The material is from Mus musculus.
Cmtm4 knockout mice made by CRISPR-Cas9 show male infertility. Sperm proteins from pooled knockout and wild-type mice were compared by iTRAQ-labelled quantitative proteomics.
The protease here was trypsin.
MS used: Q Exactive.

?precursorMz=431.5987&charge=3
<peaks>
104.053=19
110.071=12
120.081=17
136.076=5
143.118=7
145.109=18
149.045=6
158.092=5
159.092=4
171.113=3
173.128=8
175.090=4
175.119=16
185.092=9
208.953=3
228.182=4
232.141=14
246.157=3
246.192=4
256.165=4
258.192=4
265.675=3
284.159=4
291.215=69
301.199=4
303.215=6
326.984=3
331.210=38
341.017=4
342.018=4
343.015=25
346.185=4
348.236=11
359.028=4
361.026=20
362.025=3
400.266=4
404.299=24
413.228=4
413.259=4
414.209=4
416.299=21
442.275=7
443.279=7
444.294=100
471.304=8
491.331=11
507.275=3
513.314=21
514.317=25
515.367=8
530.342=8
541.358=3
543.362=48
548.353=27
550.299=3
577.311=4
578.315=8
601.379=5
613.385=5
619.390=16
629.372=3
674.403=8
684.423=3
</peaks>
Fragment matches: 104.05: immonium M; 145.11: tag ion; 232.14: b1; 265.68: y4-H2O++; 291.22: y1; 303.22: a2; 331.21: b2; 404.30: y2; 416.30: a3; 444.29: b3; 491.33: y3; 515.37: a4; 530.34: y4-H2O; 543.36: b4; 548.35: y4; 601.38: y5-H2O; 619.39: y5; 674.40: b5
First choice: (+144.10)-SVLVMAGSLK(+144.10)
Chance of being right: 99%
PTMs: an iTRAQ 4-plex tag on the N-terminus and an iTRAQ 4-plex tag on K10
Chemical formula: C52[13C]6H105N13[15N]2O15S
Calculated mass: 1291.7777 Da
Protein match: Dynein, axonemal, heavy chain 6 (Dnah6, E9Q0B6)
Observed mass: 1291.774 Da
Order not shown by the fragments: none